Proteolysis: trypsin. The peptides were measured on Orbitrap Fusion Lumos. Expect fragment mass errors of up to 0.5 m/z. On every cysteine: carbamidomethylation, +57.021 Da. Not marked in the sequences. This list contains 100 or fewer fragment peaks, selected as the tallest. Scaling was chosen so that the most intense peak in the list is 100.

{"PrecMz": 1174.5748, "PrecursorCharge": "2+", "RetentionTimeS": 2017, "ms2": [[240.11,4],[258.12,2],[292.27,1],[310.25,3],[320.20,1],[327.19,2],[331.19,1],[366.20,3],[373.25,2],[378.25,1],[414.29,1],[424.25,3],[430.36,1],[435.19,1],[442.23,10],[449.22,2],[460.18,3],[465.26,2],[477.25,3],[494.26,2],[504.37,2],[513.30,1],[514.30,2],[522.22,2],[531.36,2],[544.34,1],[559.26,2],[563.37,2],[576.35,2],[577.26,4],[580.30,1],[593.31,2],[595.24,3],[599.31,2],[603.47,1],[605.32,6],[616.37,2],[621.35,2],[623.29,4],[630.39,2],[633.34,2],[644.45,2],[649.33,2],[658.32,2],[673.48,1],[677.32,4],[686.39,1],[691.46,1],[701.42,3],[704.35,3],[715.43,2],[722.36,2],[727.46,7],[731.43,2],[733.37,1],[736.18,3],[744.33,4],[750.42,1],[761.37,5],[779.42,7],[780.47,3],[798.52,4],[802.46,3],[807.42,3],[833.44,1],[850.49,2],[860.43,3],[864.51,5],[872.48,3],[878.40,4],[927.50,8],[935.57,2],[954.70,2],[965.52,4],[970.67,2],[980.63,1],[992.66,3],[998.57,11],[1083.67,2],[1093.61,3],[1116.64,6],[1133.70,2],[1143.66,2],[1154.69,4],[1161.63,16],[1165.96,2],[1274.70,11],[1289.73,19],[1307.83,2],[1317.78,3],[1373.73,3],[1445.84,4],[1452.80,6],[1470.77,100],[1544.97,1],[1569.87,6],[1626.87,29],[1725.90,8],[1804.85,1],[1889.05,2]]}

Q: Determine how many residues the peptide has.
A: 21 residues in total.

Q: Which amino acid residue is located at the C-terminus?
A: The residue is tyrosine (Y).

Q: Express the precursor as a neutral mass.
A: Result 2347.135 Da; calc: (m/z − 1.00728) × 2.

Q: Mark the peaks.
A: b2-H2O = 240.11; y2 = 310.25; b4-H2O = 442.23; b4 = 460.18; a5 = 595.24; b5-H2O = 605.32; b5 = 623.29; b6-H2O = 704.35; b6 = 722.36; y6 = 744.33; b7-H2O = 761.37; b7 = 779.42; b7 M+1 = 780.47; b8-H2O = 860.43; y7 = 872.48; b8 = 878.40; y9 = 1116.64; y11 = 1274.70; y12 = 1373.73; y13-H2O = 1452.80; y13 = 1470.77; y14 = 1569.87; y15 = 1626.87; y16 = 1725.90; b17 = 1804.85

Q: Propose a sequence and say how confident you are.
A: EQSDYVGVPVTGPFKAEAYKY
Assignment confidence: almost certain, 99%
Close rivals: -